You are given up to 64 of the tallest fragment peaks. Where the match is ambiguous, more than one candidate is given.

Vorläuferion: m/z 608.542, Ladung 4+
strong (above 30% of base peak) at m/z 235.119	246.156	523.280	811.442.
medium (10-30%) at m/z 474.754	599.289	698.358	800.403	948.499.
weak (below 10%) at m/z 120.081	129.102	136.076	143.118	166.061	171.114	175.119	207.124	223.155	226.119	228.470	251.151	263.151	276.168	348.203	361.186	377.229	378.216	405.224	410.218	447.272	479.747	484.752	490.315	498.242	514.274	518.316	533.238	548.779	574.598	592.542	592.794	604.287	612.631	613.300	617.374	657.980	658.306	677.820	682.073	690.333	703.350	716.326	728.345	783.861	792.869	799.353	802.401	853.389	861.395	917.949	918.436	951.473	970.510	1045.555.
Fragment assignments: 175.119 -> y1; 276.168 -> y2; 484.752 -> y7^2; 548.779 -> y8^2; 613.300 -> y9^2; 677.820 -> y10^2; 728.345 -> y11^2; 792.869 -> y12^2; 861.395 -> y13^2; 574.598 -> y13^3; 917.949 -> y14^2; 657.980 -> y15^3; 690.333 -> y16^3; 951.473 -> y7-NH3; 783.861 -> y12-H2O^2; 853.389 -> b14-H2O^2; 592.542 -> parent-CH4SO^4; 604.287 -> parent-NH3^4; 120.081 -> imm. F; 136.076 -> imm. Y; 592.794 -> parent-CH4SO^4+i
Peptide candidates:
1) M[Oxidation]SKPHLHETEEQPYFRETR: 0.90
PTMs: oxidation on M1 | Chemical formula: C105H159N31O34S | Theoretical neutral mass: 2430.1386 Da | Share of listed intensity explained: 14% | Bond coverage: 12 of 18 | Organism: Homo sapiens | Neutral mass: 2430.139 Da | Residues the ladder does not order: M1-K3, P13-E17
Probably co-isolated: GIPHLVTHDAR [z=2] - 171.114 -> b2; 246.156 -> y2; 405.224 -> b4; 498.242 -> y4; 599.289 -> y5; 617.374 -> b6; 698.358 -> y6; 811.442 -> y7; 948.499 -> y8; 970.510 -> b9; 1045.555 -> y9

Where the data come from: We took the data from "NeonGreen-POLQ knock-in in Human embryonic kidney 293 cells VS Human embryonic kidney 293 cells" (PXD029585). Material from Homo sapiens was analysed. Proteolytic enzyme: trypsin. Spectra from Orbitrap Exploris 480, fragmentation method HCD.